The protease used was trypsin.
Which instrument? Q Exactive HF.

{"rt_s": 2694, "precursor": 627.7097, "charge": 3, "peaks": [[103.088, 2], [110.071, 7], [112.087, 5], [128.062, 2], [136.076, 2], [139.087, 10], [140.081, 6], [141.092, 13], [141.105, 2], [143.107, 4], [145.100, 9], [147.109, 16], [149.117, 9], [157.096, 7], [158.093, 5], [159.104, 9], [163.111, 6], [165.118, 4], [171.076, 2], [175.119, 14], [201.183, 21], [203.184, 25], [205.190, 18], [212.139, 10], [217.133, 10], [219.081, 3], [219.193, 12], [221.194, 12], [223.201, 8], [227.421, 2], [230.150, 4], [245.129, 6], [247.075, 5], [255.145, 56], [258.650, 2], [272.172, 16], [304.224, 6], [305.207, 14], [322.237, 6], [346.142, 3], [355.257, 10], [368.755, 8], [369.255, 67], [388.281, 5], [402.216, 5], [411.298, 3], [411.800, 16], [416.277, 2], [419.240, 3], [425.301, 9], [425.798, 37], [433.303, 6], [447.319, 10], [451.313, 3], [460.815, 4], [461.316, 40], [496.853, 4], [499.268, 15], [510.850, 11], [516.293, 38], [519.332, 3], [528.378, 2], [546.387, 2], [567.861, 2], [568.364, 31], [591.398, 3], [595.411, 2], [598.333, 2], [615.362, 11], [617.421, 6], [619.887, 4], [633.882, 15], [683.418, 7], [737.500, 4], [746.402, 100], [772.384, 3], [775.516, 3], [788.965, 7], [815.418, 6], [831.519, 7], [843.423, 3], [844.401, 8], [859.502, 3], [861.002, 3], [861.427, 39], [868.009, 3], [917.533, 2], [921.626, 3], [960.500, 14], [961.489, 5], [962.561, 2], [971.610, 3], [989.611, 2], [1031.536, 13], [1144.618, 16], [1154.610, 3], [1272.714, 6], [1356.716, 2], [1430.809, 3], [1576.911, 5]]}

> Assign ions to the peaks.
y6 = 746.402; b1^2 = 369.255; y2-NH3 = 255.145; b3^2 = 461.316; y7 = 861.427; y4 = 516.293; b2^2 = 425.798; b5^2 = 568.364; y2 = 272.172; y10 = 1144.618; b6^2 = 633.882; y4-NH3 = 499.268; y8 = 960.500; y1 = 175.119; y9 = 1031.536; b4^2 = 510.850; y5 = 615.362; internal PF-CO = 217.133; y7-NH3 = 844.401; b7^2 = 683.418; internal PF = 245.129; R-NH3 immonium = 112.087; y3-NH3 = 402.216; y1-NH3 = 158.093; internal N[Deamidated]M = 247.075; b1 = 737.500; internal VN[Deamidated]M = 346.142; y3 = 419.240; b3 = 921.626; internal N[Deamidated]M-CO = 219.081; y5-NH3 = 598.333; y4^2 = 258.650

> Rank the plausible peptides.
[iTRAQ8plex]-K[iTRAQ8plex]LAVN[Deamidated]MVPFPR, firm, 99%

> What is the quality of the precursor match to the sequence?
That is an error of -5.0 ppm, since the calculated m/z is 627.7129.

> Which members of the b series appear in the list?
b1, b2, b3, b4, b5, b6 and b7.

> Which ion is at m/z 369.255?
The peak at m/z 369.255 belongs to b1^2, i.e. the first residue (K), charge 2+.

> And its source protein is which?
Tubulin beta chain (TUBB1, A0A452G3Y0), residues 252 to 262 (other genes whose proteins hold it: 8).